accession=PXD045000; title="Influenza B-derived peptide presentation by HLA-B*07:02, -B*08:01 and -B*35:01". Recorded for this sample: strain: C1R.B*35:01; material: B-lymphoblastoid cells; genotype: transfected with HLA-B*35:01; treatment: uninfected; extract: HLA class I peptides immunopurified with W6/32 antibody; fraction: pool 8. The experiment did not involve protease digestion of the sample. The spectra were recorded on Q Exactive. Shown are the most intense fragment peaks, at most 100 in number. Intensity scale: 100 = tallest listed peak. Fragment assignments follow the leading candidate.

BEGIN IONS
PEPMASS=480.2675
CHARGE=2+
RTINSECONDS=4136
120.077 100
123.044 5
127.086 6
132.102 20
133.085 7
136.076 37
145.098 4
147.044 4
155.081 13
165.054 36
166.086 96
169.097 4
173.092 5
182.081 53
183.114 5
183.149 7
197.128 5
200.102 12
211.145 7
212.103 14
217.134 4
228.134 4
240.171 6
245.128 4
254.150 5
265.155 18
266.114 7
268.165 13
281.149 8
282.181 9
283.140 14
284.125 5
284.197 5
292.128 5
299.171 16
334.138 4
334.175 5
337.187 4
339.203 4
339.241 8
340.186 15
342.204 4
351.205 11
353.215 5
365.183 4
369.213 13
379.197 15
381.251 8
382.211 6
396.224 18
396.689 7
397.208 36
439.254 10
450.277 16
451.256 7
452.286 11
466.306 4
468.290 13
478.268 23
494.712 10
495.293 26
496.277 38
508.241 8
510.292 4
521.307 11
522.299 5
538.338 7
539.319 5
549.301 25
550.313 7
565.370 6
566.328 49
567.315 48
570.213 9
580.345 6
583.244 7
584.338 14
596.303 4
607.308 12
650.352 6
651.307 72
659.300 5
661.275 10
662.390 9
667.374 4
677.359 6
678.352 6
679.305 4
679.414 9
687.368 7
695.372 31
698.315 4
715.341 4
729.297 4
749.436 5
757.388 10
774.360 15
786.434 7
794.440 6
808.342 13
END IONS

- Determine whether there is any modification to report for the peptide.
  No, none.

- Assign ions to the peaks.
  - 166.086: y1 +F
- 265.155: y2 +V
- 155.081: b2 +GP
- 268.165: b3 +L
- 397.208: b4 +E
- 496.277: b5 +V
- 567.315: b6 +A
- 695.372: b7 +Q
- 794.440: b8 +V
- 379.197: b4-H2O
- 478.268: b5-H2O
- 549.301: b6-H2O
- 677.359: b7-H2O
- 678.352: b7-NH3
- 127.086: a2
- 240.171: a3
- 369.213: a4
- 539.319: a6
- 667.374: a7
- 299.171: internal VAQ
- 340.186: internal PLE
- 342.204: internal LEV
- 439.254: internal PLEV
- 510.292: internal PLEVA

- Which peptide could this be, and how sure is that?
  GPLEVAQVF
Posterior probability: 99%
Alternative assignments: none close

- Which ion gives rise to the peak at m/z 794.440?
  m/z 794.440 is b8: the first 8 residues (GPLEVAQV), charge 1+.

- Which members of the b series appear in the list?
  b2, b3, b4, b5, b6, b7 and b8.

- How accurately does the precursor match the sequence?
  Compared with the calculated m/z (480.2635), the error amounts to +8.4 ppm.

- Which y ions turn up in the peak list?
  y1 and y2.